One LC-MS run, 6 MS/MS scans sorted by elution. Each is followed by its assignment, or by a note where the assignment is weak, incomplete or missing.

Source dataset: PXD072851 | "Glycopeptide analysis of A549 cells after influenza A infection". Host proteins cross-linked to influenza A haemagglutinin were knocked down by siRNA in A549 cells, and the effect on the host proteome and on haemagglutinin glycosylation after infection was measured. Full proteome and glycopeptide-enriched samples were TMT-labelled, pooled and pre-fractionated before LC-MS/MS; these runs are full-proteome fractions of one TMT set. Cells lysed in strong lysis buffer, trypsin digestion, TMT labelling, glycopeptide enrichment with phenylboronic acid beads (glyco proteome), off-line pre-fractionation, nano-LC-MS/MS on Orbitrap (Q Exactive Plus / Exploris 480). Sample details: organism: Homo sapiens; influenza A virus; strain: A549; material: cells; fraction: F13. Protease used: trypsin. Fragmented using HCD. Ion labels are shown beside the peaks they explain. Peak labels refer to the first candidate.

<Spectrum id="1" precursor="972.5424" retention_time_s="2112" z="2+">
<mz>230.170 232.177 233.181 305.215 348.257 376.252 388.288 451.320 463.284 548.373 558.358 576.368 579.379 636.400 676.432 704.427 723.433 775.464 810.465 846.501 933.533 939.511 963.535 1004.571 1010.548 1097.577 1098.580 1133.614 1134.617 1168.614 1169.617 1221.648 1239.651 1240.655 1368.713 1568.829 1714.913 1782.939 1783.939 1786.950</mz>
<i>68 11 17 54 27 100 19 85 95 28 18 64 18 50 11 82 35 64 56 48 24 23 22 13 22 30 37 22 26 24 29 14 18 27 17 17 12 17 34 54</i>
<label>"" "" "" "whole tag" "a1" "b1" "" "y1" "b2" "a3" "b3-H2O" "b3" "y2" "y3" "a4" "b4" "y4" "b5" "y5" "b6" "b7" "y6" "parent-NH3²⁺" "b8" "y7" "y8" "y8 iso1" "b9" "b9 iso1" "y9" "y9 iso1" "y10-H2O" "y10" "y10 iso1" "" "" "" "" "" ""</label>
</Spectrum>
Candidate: (tmtpro)-ASIQAASAESSGQK(tmtpro) with an M+1 precursor
How sure: firm
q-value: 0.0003 | Precursor neutral mass: 1943.070 Da (M+1 peak)

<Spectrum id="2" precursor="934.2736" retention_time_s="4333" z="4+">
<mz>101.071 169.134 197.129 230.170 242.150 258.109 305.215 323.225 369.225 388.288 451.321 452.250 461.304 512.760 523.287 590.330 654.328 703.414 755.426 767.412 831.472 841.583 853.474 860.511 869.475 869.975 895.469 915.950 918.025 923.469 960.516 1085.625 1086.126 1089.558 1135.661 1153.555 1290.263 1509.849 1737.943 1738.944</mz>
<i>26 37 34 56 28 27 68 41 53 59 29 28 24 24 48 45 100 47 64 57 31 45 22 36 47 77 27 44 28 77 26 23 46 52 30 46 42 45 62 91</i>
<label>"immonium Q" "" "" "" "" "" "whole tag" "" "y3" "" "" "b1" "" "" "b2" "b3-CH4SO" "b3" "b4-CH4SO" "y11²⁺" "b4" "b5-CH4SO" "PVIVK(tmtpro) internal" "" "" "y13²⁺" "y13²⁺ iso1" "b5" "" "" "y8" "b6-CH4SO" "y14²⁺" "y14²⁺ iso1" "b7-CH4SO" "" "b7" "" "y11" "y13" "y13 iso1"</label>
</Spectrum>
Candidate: (tmtpro)-M(ox)AMLQEEPVIVK(tmtpro)PMPGK(tmtpro)PNTQNPPR with an M+3 precursor
How sure: good
Precursor neutral mass: 3733.065 Da (M+3 peak)

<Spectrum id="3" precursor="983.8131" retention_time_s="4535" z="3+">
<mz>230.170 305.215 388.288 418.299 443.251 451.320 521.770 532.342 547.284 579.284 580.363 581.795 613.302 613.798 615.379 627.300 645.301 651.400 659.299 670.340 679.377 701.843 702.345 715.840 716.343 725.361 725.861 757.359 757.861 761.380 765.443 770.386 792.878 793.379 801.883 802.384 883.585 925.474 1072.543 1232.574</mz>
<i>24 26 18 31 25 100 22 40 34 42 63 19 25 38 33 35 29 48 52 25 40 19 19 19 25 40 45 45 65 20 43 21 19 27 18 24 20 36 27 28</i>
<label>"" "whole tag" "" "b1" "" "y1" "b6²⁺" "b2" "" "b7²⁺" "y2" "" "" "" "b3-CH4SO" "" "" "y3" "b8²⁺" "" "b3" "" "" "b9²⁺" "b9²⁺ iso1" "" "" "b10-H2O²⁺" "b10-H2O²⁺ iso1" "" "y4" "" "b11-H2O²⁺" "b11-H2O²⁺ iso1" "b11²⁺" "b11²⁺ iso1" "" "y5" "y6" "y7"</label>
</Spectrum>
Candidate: (tmtpro)-INM(ox)PHEDC(cam)ITALC(cam)FC(cam)NAEK(tmtpro) with an M+2 precursor
How sure: firm
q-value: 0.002 | Precursor neutral mass: 2948.417 Da (M+2 peak)

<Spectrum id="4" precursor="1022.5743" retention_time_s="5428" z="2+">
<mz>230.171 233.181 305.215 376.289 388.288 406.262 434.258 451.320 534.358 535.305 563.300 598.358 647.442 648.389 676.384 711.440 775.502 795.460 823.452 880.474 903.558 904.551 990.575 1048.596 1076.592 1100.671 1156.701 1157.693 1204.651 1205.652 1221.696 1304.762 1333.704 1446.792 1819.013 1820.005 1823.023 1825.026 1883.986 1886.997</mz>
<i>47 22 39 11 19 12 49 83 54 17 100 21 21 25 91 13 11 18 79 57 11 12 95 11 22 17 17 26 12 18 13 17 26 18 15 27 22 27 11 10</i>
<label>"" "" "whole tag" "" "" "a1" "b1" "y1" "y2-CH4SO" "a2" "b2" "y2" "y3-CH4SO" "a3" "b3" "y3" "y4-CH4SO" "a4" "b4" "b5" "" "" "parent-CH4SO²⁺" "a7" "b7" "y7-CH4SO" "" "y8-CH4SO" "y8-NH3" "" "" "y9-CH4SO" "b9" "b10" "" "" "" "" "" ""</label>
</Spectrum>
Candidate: (tmtpro)-EEIFGPVQ(deam)QIM(ox)K(tmtpro)
How sure: tentative
Competing matches: (tmtpro)-EEIFGPVQQ(deam)IM(ox)K(tmtpro) [tentative]
Precursor neutral mass: 2043.134 Da

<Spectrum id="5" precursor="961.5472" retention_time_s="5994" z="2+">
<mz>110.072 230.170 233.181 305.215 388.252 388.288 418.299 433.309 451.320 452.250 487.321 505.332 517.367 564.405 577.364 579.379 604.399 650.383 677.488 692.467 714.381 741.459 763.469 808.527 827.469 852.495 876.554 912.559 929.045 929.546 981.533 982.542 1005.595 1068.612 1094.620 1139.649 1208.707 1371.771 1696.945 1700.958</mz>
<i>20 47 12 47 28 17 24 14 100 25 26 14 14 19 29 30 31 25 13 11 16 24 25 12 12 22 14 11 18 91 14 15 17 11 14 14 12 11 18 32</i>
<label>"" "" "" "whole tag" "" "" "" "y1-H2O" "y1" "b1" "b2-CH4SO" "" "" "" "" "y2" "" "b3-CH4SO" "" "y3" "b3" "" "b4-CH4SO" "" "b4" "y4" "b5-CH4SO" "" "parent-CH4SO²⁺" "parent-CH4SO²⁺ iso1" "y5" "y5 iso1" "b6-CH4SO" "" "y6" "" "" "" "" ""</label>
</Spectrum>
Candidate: (tmtpro)-M(ox)VYLLEC(cam)LQK(tmtpro) with an M+1 precursor
How sure: firm
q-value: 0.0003 | Precursor neutral mass: 1921.080 Da (M+1 peak)

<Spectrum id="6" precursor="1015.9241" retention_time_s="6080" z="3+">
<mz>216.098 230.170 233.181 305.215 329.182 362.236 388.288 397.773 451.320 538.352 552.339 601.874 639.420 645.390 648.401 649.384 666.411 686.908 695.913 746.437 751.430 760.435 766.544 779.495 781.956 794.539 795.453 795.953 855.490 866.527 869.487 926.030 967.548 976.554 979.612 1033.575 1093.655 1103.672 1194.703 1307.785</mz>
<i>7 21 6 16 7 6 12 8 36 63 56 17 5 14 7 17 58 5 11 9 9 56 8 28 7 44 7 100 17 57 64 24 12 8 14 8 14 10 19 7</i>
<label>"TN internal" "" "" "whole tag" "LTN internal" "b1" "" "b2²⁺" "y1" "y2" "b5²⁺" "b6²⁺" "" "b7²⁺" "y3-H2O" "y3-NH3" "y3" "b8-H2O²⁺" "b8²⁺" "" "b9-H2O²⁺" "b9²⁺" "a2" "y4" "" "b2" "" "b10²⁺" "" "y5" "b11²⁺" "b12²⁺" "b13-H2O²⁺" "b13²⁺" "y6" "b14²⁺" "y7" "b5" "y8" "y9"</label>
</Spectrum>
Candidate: (tmtpro)-GK(tmtpro)PPDVSTEAFLTNLSIQSK(tmtpro) with an M+1 precursor
How sure: firm
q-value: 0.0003 | Precursor neutral mass: 3044.750 Da (M+1 peak)